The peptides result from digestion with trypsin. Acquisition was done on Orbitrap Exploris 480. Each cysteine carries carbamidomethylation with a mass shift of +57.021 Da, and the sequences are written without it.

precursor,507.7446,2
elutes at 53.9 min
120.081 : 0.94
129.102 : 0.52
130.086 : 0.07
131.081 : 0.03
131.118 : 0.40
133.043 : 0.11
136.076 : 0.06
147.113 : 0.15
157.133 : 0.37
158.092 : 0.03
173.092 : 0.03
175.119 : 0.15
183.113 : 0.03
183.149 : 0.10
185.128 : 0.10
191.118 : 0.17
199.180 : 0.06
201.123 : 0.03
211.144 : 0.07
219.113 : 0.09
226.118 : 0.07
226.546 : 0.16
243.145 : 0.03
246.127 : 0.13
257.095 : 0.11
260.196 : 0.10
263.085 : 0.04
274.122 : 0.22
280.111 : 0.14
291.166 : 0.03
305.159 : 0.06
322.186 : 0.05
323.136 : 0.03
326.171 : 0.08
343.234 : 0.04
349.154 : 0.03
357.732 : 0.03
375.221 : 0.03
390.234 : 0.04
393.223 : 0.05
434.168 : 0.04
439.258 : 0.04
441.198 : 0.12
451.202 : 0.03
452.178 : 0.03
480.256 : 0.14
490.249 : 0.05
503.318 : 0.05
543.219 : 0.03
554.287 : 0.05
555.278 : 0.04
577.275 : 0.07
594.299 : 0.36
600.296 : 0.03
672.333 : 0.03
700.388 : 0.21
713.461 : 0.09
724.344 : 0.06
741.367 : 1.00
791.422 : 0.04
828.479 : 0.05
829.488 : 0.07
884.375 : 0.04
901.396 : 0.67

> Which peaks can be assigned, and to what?
120.081 → imm(F)
133.043 → imm(C(cam))
158.092 → y1-NH3
175.119 → y1
191.118 → internal-AF-CO
219.113 → internal-AF
246.127 → a2
274.122 → b2
305.159 → y2-NH3
322.186 → y2
393.223 → y3
451.202 → y7(2+)
480.256 → y4
577.275 → y5-NH3
594.299 → y5
724.344 → y6-NH3
741.367 → y6
884.375 → y7-NH3
901.396 → y7

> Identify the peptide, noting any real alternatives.
ICFNSAFR 0.99

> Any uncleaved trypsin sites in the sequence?
There are none.